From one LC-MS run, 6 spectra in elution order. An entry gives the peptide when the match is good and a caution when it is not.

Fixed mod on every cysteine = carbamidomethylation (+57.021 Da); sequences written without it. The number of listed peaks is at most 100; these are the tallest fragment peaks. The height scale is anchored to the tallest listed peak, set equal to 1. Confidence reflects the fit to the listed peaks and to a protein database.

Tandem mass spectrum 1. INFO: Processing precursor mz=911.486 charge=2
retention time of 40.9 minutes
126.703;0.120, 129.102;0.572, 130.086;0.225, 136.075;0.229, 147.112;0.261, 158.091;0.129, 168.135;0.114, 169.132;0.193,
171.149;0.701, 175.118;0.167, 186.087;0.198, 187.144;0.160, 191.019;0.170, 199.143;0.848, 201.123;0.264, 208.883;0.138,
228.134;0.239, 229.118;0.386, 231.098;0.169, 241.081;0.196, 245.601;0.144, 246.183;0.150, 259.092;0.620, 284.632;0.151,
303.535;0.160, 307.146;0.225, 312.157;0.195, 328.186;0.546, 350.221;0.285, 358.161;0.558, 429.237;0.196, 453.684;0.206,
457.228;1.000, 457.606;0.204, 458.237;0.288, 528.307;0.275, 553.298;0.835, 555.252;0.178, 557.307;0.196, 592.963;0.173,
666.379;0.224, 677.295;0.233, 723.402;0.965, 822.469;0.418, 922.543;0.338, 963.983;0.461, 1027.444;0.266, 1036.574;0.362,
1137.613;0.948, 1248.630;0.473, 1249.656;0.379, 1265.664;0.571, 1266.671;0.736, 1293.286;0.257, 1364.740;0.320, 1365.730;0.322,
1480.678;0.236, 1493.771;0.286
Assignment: VVEEVQTDVVGIGSYVK selected as M+1, 99%
Peak labels: y1-H2O (129.102); y1-NH3 (130.086); imm. Y (136.075); y1 (147.112); a2 (171.149); b2 (199.143); int VE-CO (201.123); int VQ (228.134); int VE (229.118); int EE-CO (231.098); int EE-H2O (241.081); y2 (246.183); int EE (259.092); b3 (328.186); int VEE (358.161); b4 (457.228); y5 (553.298); y6 (666.379); y7 (723.402); y8 (822.469); y11 (1137.613); y12 (1265.664); y12 iso1 (1266.671); y13 (1364.740); y14 (1493.771)

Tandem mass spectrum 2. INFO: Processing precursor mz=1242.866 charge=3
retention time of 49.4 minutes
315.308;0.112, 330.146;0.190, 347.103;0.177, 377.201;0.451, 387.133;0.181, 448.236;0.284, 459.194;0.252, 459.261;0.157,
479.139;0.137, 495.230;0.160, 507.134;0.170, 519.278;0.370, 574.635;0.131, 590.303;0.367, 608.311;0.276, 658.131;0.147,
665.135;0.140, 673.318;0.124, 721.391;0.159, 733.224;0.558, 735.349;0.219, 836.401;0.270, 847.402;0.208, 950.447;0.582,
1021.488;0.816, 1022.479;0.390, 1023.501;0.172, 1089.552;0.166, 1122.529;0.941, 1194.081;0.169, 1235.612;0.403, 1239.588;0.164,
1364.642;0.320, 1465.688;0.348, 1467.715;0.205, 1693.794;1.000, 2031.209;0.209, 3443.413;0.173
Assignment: MVYTLIDADCTP(ox)ECCGEPMTELTANTTDAATEK selected as M+2, 99%
Peak labels: int PMT (330.146); int ADC (347.103); y3 (377.201); y4 (448.236); int EPMT (459.194); b4 (495.230); int ECCG (507.134); y5 (519.278); b5-H2O (590.303); b5 (608.311); int PMTELT (673.318); b6 (721.391); y7 (735.349); y8 (836.401); y16(2+) (847.402); y9 (950.447); y10 (1021.488); b9 (1022.479); y11 (1122.529); y12 (1235.612); y13 (1364.642); y14 (1465.688); y16 (1693.794)

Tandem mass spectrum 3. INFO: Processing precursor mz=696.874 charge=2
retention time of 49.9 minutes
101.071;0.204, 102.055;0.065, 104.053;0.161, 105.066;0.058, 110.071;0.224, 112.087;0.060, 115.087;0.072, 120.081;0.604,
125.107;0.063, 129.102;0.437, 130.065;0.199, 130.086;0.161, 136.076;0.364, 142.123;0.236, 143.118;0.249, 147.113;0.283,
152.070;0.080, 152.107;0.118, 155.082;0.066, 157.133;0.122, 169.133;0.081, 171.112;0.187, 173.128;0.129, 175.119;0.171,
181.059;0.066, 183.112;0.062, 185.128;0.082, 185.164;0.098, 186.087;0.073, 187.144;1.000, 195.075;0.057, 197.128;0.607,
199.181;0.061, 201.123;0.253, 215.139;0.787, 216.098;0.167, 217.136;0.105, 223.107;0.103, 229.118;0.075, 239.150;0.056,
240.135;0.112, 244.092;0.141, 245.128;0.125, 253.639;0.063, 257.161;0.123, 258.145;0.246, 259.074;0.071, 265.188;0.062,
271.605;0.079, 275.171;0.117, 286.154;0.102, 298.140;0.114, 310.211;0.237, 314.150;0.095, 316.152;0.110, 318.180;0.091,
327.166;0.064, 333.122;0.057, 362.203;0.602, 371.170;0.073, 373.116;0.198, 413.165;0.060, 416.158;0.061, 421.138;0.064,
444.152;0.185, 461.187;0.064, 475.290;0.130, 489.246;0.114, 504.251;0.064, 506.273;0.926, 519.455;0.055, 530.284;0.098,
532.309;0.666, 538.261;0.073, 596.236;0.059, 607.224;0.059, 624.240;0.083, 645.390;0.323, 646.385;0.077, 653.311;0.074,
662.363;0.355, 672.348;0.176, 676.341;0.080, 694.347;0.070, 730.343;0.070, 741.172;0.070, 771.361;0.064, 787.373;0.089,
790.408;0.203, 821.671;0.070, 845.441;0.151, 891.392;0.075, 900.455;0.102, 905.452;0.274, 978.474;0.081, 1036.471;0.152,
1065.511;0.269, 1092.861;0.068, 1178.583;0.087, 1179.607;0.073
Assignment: LTLSDW(diox)IGISQK, 90%
Peak labels: imm. Q (101.071); y1-H2O (129.102); y1-NH3 (130.086); y1 (147.113); a2 (187.144); b2-H2O (197.128); b2 (215.139); y2-H2O (257.161); y2-NH3 (258.145); y2 (275.171); int LSD-H2O (298.140); b3-H2O (310.211); int LSD (316.152); y3 (362.203); int SDW(diox) (421.138); y4 (475.290); b5 (530.284); y5 (532.309); y6 (645.390); b6-H2O (730.343); y7-H2O (845.441); b8-H2O (900.455); y8 (978.474); y9 (1065.511); y10 (1178.583)

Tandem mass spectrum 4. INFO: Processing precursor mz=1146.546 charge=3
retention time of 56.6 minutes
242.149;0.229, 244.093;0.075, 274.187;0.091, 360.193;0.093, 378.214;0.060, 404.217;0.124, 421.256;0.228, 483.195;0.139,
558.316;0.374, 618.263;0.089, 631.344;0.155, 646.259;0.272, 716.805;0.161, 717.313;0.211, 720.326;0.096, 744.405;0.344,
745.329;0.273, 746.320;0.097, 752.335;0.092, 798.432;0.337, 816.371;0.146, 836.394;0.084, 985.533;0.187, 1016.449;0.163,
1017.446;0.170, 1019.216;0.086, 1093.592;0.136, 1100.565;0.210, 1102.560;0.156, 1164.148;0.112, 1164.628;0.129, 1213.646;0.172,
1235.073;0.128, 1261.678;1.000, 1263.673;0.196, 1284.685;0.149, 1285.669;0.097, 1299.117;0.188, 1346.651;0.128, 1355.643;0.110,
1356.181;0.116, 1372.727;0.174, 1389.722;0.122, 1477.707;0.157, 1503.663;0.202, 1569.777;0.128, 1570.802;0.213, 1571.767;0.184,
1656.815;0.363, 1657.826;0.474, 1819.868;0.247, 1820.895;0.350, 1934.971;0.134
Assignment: NSGSHYVAAESSGNAALYSGNN(deam)ALDQLWHFVR selected as M+1, 45%; NSGSHYVAAESSGNAALYSGNNALDQLWHFVR selected as M+2, 25%; NSGSHYVAAESSGNAALYSGN(deam)NALDQLWHFVR selected as M+1, 15%
The 1 Da shift has two readings: isotope or deamidation.
Peak labels, assuming the first: int QL (242.149); int DQ (244.093); y2 (274.187); y3 (421.256); b5 (483.195); y4 (558.316); a6 (618.263); b6 (646.259); b15(2+) (716.805); y5 (744.405); b7 (745.329); b16(2+) (752.335); b8 (816.371); y7 (985.533); b10 (1016.449); b10 iso1 (1017.446); y8 (1100.565); y9 (1213.646); y10 (1284.685); y25(2+) (1346.651); y27(2+) (1477.707); b16 (1503.663); y13 (1570.802); y14 (1657.826); y15 (1820.895)

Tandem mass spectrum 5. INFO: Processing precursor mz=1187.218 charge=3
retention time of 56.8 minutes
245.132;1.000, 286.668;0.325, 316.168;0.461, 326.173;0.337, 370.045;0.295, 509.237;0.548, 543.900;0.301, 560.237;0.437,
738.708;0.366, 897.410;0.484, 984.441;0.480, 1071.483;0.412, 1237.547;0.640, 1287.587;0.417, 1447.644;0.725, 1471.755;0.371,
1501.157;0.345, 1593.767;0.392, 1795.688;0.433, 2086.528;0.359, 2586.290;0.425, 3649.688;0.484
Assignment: MLAEDPDITVPILGHSCFN(deam)GAFTSSPYQGMSSK selected as M+1, 90%
Peak labels: b2 (245.132); b3 (316.168); y5 (509.237); b5 (560.237); y8 (897.410); y9 (984.441); y10 (1071.483); y23(2+) (1237.547); y14 (1447.644)

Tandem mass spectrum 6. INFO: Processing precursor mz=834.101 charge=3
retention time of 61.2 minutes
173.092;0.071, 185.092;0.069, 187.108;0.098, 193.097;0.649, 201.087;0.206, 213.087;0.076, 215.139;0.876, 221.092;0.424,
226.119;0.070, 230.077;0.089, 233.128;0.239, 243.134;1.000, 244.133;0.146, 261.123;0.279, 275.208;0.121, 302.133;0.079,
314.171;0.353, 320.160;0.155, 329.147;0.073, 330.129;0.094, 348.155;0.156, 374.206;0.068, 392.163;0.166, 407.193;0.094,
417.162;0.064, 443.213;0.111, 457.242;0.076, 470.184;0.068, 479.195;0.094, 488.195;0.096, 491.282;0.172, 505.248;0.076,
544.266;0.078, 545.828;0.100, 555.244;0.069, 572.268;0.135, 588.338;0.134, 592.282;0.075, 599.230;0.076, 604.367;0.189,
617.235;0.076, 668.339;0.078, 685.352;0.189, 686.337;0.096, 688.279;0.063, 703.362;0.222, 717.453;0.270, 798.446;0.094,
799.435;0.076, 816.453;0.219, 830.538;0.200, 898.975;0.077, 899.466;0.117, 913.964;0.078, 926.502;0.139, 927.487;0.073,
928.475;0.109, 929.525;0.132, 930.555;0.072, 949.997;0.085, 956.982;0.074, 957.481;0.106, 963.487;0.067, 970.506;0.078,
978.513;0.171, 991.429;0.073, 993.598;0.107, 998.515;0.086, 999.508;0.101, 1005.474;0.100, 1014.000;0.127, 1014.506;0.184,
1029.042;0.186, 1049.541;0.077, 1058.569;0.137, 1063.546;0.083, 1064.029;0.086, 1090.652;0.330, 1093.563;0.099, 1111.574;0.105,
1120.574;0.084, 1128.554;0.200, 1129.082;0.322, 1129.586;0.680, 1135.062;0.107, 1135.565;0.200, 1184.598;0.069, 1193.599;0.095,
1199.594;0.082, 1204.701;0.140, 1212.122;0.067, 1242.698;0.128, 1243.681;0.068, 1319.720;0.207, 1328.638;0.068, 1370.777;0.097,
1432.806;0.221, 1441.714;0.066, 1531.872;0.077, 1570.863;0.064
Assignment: IEAETGEEAAQKLAELLDKDNVL selected as M+1, 99%
Peak labels: a2 (215.139); b2 (243.134); int AET (302.133); b3 (314.171); int DNV (329.147); int EAE (330.129); int ETGE (417.162); b4 (443.213); int KDNV (457.242); b5 (544.266); y5 (588.338); y6-H2O (685.352); y6-NH3 (686.337); y6 (703.362); y7-H2O (798.446); y7 (816.453); b17(2+) (898.975); y8 (929.525); y17(2+) (949.997); y18(2+) (978.513); y19(2+) (1029.042); y9 (1058.569); y20(2+) (1093.563); y21-NH3(2+) (1120.574); y21(2+) (1129.082); y21(2+) iso1 (1129.586); b21(2+) (1135.062); b21(2+) iso1 (1135.565); b22(2+) (1184.598); y22(2+) (1193.599); y11 (1242.698); y12 (1370.777); b14 (1441.714)

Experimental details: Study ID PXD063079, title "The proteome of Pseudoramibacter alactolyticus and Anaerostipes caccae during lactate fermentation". Organisms in this study: Anaerostipes caccae and Pseudoramibacter alactolyticus. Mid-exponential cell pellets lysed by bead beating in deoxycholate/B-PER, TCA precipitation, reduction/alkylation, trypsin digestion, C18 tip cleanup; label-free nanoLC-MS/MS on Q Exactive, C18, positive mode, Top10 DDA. Experimental condition: material: cells; time: mid-exponential phase. Digestion enzyme: trypsin. Spectra were recorded on Q Exactive using HCD fragmentation.